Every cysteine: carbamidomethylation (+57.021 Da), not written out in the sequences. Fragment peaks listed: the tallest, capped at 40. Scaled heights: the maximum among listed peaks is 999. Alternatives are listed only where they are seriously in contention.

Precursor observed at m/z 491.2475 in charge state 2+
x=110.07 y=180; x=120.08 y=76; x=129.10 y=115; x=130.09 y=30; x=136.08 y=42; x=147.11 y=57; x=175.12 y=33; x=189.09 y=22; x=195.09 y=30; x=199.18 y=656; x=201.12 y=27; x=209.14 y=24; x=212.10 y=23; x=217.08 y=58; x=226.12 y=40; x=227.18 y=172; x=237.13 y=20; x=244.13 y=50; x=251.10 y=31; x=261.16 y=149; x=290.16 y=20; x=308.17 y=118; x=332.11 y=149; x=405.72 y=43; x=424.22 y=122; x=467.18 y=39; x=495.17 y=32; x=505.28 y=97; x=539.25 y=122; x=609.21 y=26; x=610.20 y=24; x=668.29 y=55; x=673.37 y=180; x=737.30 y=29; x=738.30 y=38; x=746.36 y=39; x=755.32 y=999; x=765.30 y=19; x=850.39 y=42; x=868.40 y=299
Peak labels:
y1 147.11
y2 261.16
y3 424.22
y4 539.25
y5 668.29
y6 755.32
y7 868.40
b2 227.18
y1-H2O 129.10
y1-NH3 130.09
y2-NH3 244.13
y6-NH3 738.30
y7-H2O 850.39
a2 199.18
internal SE-CO 189.09
internal LS 201.12
internal SE 217.08
internal SED 332.11
internal SEDY 495.17
imm Y 136.08
Plausible peptides:
1) ILSEDYNK | secure
Mods: none
Elemental formula: C43H68N10O16
Monoisotopic mass: 980.4815 Da
From protein: WD repeat and FYVE domain-containing protein 2 (WDFY2, Q96P53)
Position in protein: 96-103
Taxon: Homo sapiens
Observed mass: 980.480 Da
Stretches of unproven order: none

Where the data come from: Organism(s): Homo sapiens. Precursors were fragmented using HCD.